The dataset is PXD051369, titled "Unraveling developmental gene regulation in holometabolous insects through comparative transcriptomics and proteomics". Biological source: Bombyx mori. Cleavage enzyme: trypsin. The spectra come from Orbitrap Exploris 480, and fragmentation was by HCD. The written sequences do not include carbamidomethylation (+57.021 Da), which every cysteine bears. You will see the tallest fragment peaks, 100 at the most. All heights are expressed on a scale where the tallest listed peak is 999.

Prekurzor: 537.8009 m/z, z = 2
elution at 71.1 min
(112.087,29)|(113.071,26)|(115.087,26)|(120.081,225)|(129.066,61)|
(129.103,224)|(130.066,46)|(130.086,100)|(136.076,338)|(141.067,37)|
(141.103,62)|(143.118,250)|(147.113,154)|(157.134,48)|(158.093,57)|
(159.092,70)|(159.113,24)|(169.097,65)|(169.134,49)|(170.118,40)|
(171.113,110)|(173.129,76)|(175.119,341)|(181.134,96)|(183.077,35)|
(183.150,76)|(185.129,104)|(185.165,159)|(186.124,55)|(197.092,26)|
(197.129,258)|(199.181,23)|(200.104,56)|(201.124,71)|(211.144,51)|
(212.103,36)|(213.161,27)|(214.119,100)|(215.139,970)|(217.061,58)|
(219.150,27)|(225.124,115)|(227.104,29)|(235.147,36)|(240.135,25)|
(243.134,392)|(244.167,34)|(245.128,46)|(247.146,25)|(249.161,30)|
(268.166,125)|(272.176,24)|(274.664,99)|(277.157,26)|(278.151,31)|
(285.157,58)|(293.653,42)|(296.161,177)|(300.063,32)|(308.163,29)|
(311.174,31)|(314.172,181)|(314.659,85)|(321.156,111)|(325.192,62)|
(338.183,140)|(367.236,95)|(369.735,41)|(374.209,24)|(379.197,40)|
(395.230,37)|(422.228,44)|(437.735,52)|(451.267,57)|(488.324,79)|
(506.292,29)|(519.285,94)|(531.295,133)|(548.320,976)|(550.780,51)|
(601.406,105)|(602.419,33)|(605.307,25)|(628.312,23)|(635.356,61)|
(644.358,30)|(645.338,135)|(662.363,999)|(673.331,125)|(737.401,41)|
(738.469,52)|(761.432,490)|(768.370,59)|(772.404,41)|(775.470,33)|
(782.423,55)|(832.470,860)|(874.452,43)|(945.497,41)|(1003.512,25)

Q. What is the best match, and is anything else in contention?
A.
1) ELAVNPIYR - high

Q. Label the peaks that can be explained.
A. y1 (175.119), y2 (338.183), y3 (451.267), y4 (548.320), y4++ (274.664), y5 (662.363), y6 (761.432), y7 (832.470), b2 (243.134), b3 (314.172), y1-NH3 (158.093), y2-NH3 (321.156), y4-NH3 (531.295), y5-NH3 (645.338), b2-H2O (225.124), b3-H2O (296.161), b4-H2O (395.230), a2 (215.139), AV-CO internal (143.118), LA-CO internal (157.134), AV internal (171.113), PI-CO internal (183.150), LA internal (185.129), VN-CO internal (186.124), PI internal (211.144), NP internal (212.103), VN internal (214.119), IY-CO internal (249.161), IY internal (277.157), AVN internal (285.157), VNP internal (311.174), PIY internal (374.209), imm R-NH3 (112.087), imm Y (136.076)

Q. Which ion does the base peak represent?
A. The ion y5 gives the peak at m/z 662.363; it corresponds to the last 5 residues (NPIYR), charge 1+.

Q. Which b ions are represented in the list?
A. b2 and b3.

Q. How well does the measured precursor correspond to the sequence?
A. Calculated m/z 537.8007 implies an error of +0.3 ppm.

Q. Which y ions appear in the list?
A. y1, y2, y3, y4, y5, y6 and y7.